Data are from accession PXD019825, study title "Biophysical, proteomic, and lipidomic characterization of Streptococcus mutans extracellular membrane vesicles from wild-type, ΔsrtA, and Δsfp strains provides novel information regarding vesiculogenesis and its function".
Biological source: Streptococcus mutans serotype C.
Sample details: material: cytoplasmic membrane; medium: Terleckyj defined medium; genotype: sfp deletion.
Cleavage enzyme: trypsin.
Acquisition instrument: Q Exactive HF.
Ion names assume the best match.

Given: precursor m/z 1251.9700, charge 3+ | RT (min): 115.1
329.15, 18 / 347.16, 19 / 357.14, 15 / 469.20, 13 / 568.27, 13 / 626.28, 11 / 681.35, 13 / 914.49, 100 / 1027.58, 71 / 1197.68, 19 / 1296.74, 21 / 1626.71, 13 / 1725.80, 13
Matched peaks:
- y8+, 914.49
- y9+, 1027.58
- y12+, 1296.74
- y11+, 1197.68
- internal STSA, 347.16
- internal PENQ, 469.20
- internal PENQV, 568.27
Candidate peptides:
- ISTSASEVEVTSDESTIEQIDHVVAVLPENQVLSK, probability 0.60
- something else, probability 0.40
Measured neutral mass: 3752.888 Da